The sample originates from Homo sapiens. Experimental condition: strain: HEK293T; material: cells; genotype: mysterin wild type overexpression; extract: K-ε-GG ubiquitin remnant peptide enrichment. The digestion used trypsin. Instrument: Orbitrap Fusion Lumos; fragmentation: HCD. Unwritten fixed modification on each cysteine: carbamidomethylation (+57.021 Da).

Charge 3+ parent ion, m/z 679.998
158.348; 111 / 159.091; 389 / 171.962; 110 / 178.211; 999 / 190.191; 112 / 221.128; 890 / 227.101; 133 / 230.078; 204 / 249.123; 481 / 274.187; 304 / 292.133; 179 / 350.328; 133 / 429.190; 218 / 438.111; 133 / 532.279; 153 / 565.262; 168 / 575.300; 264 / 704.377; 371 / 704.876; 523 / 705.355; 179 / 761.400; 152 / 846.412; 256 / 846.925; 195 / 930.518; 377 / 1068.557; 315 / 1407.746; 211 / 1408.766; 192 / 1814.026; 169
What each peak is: y2+ (292.133) | y3+ (429.190) | y8+ (1068.557) | y11+ (1407.746) | y11++ (704.377) | y12++ (761.400) | b2+ (230.078) | imm. W (159.091) | y11++ isotope (704.876)
Best match: NDWTNPEINK[GG]AVLHLC
Match confidence: very likely, 90%
Other possibilities: n/a
Modified residues: a diglycine remnant of ubiquitin on K10
Formula: C88H136N26O28S
Theoretical neutral mass: 2036.9738 Da
Intensity explained: 32%
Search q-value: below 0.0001
Protein's organism: Homo sapiens
Residues whose order the peaks leave open: N1-D2, W3-T4, P6-I8, N9-L13, L15-C16